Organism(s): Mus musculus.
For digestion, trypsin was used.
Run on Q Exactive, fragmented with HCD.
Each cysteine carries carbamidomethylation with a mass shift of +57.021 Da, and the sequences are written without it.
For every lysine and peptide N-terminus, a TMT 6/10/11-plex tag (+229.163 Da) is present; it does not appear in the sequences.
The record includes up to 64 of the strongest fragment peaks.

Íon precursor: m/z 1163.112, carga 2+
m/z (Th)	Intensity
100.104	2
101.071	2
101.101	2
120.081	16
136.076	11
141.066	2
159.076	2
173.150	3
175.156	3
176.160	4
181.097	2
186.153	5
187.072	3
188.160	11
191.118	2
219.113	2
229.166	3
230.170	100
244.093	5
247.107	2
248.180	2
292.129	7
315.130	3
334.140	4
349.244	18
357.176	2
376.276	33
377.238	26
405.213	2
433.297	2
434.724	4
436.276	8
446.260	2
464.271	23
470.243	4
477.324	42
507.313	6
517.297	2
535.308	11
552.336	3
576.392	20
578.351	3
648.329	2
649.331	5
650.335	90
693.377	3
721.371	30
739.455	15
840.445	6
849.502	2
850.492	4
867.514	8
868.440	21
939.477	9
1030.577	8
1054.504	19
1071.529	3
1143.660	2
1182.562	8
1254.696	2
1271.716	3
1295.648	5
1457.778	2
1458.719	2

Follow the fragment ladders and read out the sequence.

The precursor's neutral mass is 2324.209 Da, given m/z 1163.112 and charge 2+.

From a start of water plus a proton (19.018), the y ions read from the C-terminal end:
y1 376.276: +357.258 = K(+229.16)
y2 477.324: +101.048 = T
y3 576.392: +99.068 = V
y4 739.455: +163.063 = Y
y5 867.514: +128.059 = Q
y6 1030.577: +163.063 = Y
y7 1143.660: +113.083 = L/I
y8 1271.716: +128.056 = Q
y ion 1457.778: +186.062 = maybe W, or A + D, or E + G; order not shown
What remains between the final y ion and the whole peptide (MH+)? 867.44 = unidentified residues

Here is the b series, read from the N-terminus and starting from a proton (1.007):
b1 377.238: +376.231 = F with the terminal +229.16
b2 464.271: +87.033 = S
b3 535.308: +71.037 = A
b4 650.335: +115.027 = D
b5 721.371: +71.036 = A
b6 868.440: +147.069 = F
b7 939.477: +71.037 = A
b8 1054.504: +115.027 = D
b9 1182.562: +128.058 = Q
b10 1295.648: +113.086 = L/I
b11 1458.719: +163.071 = Y

Record: peptide FSADAFADQLYQYVTK, matched; mass 2324.209 Da, calculated. The mass differences alone cannot distinguish L from I.

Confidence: 0.99
Assignments:
* 101.07 = imm Q
* 120.08 = imm F
* 136.08 = imm Y
* 141.07 = internal SA-H2O
* 159.08 = internal SA
* 187.07 = internal AD
* 191.12 = internal AF-CO
* 219.11 = internal AF
* 230.17 = cleaved tag
* 244.09 = internal DQ
* 292.13 = internal YQ
* 315.13 = internal ADQ
* 334.14 = internal DAF
* 349.24 = a1
* 357.18 = internal DQL
* 376.28 = y1
* 377.24 = b1
* 405.21 = internal QLY
* 436.28 = a2
* 446.26 = b2-H2O
* 464.27 = b2
* 477.32 = y2
* 507.31 = a3
* 517.30 = b3-H2O
* 535.31 = b3
* 576.39 = y3
* 650.34 = b4
* 693.38 = a5
* 721.37 = b5
* 739.46 = y4
* 840.45 = a6
* 849.50 = y5-H2O
* 850.49 = y5-NH3
* 867.51 = y5
* 868.44 = b6
* 939.48 = b7
* 1030.58 = y6
* 1054.50 = b8
* 1143.66 = y7
* 1182.56 = b9
* 1254.70 = y8-NH3
* 1271.72 = y8
* 1295.65 = b10
* 1457.78 = y10
* 1458.72 = b11